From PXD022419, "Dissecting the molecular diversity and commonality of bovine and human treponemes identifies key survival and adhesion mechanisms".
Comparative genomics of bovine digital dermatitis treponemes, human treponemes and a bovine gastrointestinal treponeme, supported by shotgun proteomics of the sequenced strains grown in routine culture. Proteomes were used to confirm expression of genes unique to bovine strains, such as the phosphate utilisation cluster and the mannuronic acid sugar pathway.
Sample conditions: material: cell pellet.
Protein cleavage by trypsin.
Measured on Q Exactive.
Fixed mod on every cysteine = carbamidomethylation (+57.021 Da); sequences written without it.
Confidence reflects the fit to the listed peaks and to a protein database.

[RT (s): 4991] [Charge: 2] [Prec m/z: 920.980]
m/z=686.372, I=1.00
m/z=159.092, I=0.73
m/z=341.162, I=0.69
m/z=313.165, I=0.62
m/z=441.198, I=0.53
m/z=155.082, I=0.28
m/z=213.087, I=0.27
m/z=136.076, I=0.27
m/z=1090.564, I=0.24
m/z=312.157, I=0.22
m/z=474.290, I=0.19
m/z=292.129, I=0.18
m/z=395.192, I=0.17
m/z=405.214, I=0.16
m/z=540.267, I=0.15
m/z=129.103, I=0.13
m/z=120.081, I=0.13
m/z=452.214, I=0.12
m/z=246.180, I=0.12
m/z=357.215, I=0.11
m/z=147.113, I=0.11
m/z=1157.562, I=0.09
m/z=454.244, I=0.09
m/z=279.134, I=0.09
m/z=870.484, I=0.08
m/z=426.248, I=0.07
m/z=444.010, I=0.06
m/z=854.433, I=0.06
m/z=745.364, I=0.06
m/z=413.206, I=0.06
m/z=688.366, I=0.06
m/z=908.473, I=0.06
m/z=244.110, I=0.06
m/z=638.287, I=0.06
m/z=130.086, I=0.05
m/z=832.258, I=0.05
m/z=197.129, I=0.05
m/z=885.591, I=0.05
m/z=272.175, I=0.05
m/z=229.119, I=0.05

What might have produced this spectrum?
(-17.03)-QSVPGWIGYAIPDVEVK
Confidence: 98%

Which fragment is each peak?
- 147.113: y1
- 246.180: y2
- 474.290: y4
- 686.372: y6
- 870.484: y8
- 1090.564: y10
- 395.192: b4
- 452.214: b5
- 638.287: b6
- 129.103: y1-18
- 130.086: y1-17
- 357.215: y3-18
- 155.082: internal PG
- 197.129: internal VP
- 213.087: internal PD
- 229.119: internal VE
- 292.129: internal GYA
- 312.157: internal PDV
- 341.162: internal PGW
- 405.214: internal IGYA
- 441.198: internal PDVE
- 454.244: internal PGWI
- 540.267: internal PDVEV
- 136.076: imm Y
- 159.092: imm W

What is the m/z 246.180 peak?
Peak at m/z 246.180, assigned y2: the last 2 residues (VK), charge 1+.

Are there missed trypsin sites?
No missed cleavages.

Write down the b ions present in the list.
b4, b5 and b6.